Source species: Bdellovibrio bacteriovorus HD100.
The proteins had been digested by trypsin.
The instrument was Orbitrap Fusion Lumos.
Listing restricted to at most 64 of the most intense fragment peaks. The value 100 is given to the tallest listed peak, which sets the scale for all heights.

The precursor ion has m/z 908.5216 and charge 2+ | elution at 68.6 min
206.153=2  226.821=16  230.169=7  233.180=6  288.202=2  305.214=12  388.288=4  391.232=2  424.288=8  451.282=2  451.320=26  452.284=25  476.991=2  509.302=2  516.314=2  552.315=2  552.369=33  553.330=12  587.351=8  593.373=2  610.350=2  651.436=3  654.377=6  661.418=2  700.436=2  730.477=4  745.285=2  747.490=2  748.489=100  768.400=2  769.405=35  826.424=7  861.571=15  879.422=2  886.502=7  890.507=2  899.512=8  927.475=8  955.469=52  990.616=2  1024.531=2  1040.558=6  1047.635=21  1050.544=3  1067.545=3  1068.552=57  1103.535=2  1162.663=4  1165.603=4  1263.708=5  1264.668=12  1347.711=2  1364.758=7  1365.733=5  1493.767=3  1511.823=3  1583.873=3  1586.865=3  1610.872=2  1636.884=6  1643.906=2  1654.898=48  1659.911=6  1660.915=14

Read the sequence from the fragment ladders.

Taking the precursor at m/z 908.5216 with its charge of 2+, we get a neutral mass of 1815.029 Da.

y series, C-terminal residue first, counted from water plus a proton (19.018):
y1 451.320: +432.302 = K(+304.21)
y2 552.369: +101.049 = T
y3 651.436: +99.067 = V
y4 748.489: +97.053 = P
y5 861.571: +113.082 = L/I
y6 990.616: +129.045 = E
y7 1047.635: +57.019 = G
y8 1162.663: +115.028 = D
y9 1263.708: +101.045 = T
y10 1364.758: +101.050 = T
Difference between MH+ and the last y ion: 451.28 = F with the terminal +304.21

For the b series, read from the N-terminus and start from a proton (1.007):
b1 452.284: +451.277 = F with the terminal +304.21
b2 553.330: +101.046 = T
b3 654.377: +101.047 = T
b4 769.405: +115.028 = D
b5 826.424: +57.019 = G
b6 955.469: +129.045 = E
b7 1068.552: +113.083 = L/I
b8 1165.603: +97.051 = P
b9 1264.668: +99.065 = V
b10 1365.733: +101.065 = T
Whole peptide (MH+, less water) minus the last b ion: 432.29 = K(+304.21)

matched_peptide = (tmtpro)-FTTDGELPVTK(tmtpro); calculated_mass = 1815.028 Da. The ladders do not distinguish L from I.

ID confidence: 0.99
Identified fragments:
y1+	451.320
y2+	552.369
y3+	651.436
y4+	748.489
y5+	861.571
y6+	990.616
y7+	1047.635
y8+	1162.663
y9+	1263.708
y10+	1364.758
b1+	452.284
b2+	553.330
b3+	654.377
b4+	769.405
b5+	826.424
b6+	955.469
b7+	1068.552
b8+	1165.603
b9+	1264.668
b10+	1365.733
y4-H2O+	730.477
b7-H2O+	1050.544
b10-H2O+	1347.711
a1+	424.288
a6+	927.475
a7+	1040.558
precursor-H2O++	899.512
intact tag	305.214